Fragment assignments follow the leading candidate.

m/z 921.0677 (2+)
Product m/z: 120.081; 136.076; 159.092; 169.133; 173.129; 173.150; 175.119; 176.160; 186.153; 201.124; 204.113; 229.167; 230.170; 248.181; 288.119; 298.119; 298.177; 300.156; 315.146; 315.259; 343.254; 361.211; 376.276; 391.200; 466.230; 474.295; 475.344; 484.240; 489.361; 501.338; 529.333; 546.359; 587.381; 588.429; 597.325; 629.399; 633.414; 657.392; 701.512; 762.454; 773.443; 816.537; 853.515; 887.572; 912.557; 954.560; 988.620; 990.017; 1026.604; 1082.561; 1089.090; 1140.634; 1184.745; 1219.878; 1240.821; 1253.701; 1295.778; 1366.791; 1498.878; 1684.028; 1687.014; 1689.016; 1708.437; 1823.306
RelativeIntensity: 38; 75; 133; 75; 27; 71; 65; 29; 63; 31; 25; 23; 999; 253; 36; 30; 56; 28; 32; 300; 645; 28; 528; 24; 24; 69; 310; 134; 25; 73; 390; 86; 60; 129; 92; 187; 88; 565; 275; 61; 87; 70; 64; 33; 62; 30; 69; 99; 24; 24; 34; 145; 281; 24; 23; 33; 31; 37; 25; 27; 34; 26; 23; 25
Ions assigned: 159.092 is immonium W, 173.129 is int. VT-CO, 201.124 is int. VT, 230.170 is tag ion, 288.119 is int. TAD, 298.177 is int. PVT, 300.156 is int. ADL, 315.146 is int. WQ, 315.259 is a1, 343.254 is b1, 376.276 is y1, 475.344 is y2, 484.240 is int. PVTAD, 501.338 is a2, 529.333 is b2, 588.429 is y3, 597.325 is int. PVTADL, 629.399 is a3, 657.392 is b3, 701.512 is y4, 816.537 is y5, 853.515 is b5, 887.572 is y6, 912.557 is prec-NH3++, 954.560 is b6, 988.620 is y7, 1140.634 is b8, 1184.745 is y9, 1253.701 is b9, 1295.778 is y10-NH3, 1366.791 is b10, 1498.878 is y11
Matches: {"[TMT6plex]-LWQPVTADLIVK[TMT6plex]": "99%"}
Modifications: a TMT 6/10/11-plex tag on the N-terminus and a TMT 6/10/11-plex tag on K12
Calculated monoisotopic mass: 1840.1228 Da
Backbone bonds with an ion: 10 of 11
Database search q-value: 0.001
Taxon: Homo sapiens

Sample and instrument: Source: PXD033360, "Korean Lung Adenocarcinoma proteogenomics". The sample was sourced from Homo sapiens. Sample details: material: lung tissue; clinical group: never-smoker lung adenocarcinoma without EGFR or ALK alteration; extract: tryptic peptides, high-pH reversed-phase fraction, global proteome; fraction: 23. Enzyme: trypsin. Mass spectrometer Q Exactive, fragmentation HCD.